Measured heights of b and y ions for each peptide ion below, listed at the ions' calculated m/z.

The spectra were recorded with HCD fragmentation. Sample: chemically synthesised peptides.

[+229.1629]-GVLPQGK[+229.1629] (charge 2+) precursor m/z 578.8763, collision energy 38
287.192 16 b1
329.708 5 y4²⁺
376.276 17 y1
386.260 66 b2
433.297 19 y2
499.344 69 b3
561.356 7 y3
596.397 2 b4
658.409 100 y4
724.456 6 b5
771.493 23 y5
781.477 3 b6
870.561 3 y6

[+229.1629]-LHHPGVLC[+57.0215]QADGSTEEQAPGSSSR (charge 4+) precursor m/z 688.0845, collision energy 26
175.119 1 y1
295.648 38 y6²⁺
331.167 6 y7²⁺
349.183 2 y3
424.568 1 b9³⁺
435.761 2 b6²⁺
436.215 3 y4
448.247 2 b10³⁺
459.717 1 y9²⁺
480.313 2 b2
486.589 4 b11³⁺
492.303 4 b7²⁺
493.237 9 y5
505.596 4 b12³⁺
534.607 2 b13³⁺
572.318 4 b8²⁺
590.289 100 y6
611.303 5 b15³⁺
617.372 10 b3
636.348 9 b9²⁺
654.318 8 b16³⁺
661.326 26 y7
671.866 13 b10²⁺
697.004 5 b17³⁺
720.683 20 b18³⁺
729.380 17 b11²⁺
757.890 18 b12²⁺
789.385 15 y8
801.406 17 b13²⁺
851.930 13 b14²⁺
870.515 1 b6
916.452 30 b15²⁺
918.428 9 y9
980.973 20 b16²⁺
983.599 1 b7
1045.002 11 b17²⁺
1047.470 3 y10
1080.521 15 b18²⁺

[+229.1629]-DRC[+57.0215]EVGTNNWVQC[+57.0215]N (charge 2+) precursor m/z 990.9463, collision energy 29
133.061 20 y1
293.091 61 y2
345.197 30 b1
421.150 26 y3
501.298 6 b2
520.218 5 y4
524.258 2 b7²⁺
581.280 14 b8²⁺
638.301 100 b9²⁺
661.329 2 b3
706.298 2 y5
731.341 95 b10²⁺
780.875 60 b11²⁺
790.372 20 b4
844.904 55 b12²⁺
889.440 13 b5
924.920 17 b13²⁺
946.461 7 b6
1047.509 4 b7
1161.552 7 b8
1275.595 19 b9
1461.674 13 b10
1560.743 17 b11
1636.695 3 y13
1688.801 6 b12

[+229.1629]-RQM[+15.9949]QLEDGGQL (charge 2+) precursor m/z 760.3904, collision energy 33
132.102 1 y1
260.160 4 y2
317.182 2 y3
374.203 2 y4
386.271 5 b1
451.758 4 b5²⁺
489.230 2 y5
514.330 2 b2
516.279 14 b6²⁺
573.792 100 b7²⁺
602.303 5 b8²⁺
618.273 2 y6
630.814 12 b9²⁺
661.365 2 b3
694.843 48 b10²⁺
731.357 2 y7
789.424 2 b4
902.508 2 b5
1031.551 3 b6
1146.578 2 b7
1203.599 1 b8
1260.620 4 b9

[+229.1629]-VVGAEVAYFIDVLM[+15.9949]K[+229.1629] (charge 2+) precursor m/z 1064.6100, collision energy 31
329.239 100 b1
376.276 72 y1
428.307 65 b2
523.311 24 y2
556.366 26 b4
636.395 33 y3
685.408 74 b5
735.464 40 y4
784.477 78 b6
850.491 24 y5
855.514 81 b7
963.575 30 y6
1018.577 81 b8
1110.643 49 y7
1165.646 44 b9
1273.706 26 y8
1278.729 31 b10
1393.756 50 b11

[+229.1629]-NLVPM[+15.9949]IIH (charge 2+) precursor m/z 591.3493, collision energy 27
156.077 100 y1
269.161 28 y2
344.213 2 b1
382.245 4 y3
556.366 71 b3
626.333 13 y5
800.454 20 b5
913.538 28 b6
1026.622 37 b7